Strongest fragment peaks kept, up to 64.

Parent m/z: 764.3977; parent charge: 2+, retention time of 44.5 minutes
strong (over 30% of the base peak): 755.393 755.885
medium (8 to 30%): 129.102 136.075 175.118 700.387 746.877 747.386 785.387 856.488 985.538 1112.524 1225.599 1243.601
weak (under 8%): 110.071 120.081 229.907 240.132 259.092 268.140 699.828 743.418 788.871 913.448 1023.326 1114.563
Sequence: QREEEIQAQLQR (prob. 99%)
PTMs: none; Elemental formula: C62H106N22O23; Monoisotopic mass: 1526.7801 Da; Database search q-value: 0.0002; Protein match: Armadillo repeat-containing protein 3 (MEDL_57363, A0A8S3UNT4); Position in protein: 723-734; Organism: Mytilus edulis; Neutral mass: 1526.781 Da
Fragment matches:
  175.12 y_1
  259.09 internal EE
  268.14 b_2-NH3
  743.42 y_6
  755.39 prec-H2O++
  755.89 prec-NH3++
  785.39 b_6
  856.49 y_7
  913.45 b_7
  985.54 y_8
  1112.52 b_9
  1114.56 y_9
  1225.60 b_10
  1243.60 y_10

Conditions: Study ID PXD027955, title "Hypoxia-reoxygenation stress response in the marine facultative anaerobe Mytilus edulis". Species: Mytilus edulis. The digest was prepared with trypsin. The instrument was Q Exactive.